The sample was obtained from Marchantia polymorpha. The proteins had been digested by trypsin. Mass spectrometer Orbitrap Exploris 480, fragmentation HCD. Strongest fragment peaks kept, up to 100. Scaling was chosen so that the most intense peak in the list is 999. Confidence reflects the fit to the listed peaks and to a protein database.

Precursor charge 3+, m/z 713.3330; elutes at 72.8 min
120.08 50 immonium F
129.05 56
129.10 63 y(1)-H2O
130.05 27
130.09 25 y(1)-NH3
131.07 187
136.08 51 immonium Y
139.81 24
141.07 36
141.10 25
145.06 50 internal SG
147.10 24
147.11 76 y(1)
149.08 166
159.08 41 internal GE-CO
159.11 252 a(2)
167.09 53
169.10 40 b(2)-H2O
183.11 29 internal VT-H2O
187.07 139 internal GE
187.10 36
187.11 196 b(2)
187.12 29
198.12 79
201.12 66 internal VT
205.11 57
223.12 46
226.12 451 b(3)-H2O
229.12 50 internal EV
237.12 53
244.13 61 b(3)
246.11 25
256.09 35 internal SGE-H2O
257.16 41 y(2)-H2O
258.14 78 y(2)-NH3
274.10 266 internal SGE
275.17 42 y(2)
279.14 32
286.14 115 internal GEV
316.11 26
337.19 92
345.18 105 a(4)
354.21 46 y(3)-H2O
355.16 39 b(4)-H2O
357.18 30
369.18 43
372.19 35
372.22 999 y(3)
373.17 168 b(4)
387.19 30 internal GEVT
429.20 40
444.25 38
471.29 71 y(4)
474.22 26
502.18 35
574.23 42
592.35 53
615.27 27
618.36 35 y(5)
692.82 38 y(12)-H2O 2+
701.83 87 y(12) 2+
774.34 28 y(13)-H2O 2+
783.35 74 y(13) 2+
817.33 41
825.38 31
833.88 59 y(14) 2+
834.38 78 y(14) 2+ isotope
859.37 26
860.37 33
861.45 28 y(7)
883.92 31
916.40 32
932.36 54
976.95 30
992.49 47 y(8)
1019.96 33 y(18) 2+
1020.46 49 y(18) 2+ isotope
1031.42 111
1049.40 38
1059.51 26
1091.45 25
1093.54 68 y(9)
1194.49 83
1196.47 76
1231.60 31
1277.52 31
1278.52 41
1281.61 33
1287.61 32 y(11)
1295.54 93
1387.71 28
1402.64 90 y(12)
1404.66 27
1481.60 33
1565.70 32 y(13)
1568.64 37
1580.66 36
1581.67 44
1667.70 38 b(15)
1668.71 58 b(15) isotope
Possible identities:
  VSGEVTYN(+0.98)GHTMNEFVPQK 0.99
PTMs: deamidation on N8
Monoisotopic mass: 2136.9786 Da
Precursor error: -0.7 ppm
Matched intensity: 64%
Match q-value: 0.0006
Observed mass: 2136.977 Da
Order not shown by the fragments: G9-H10, N13-E14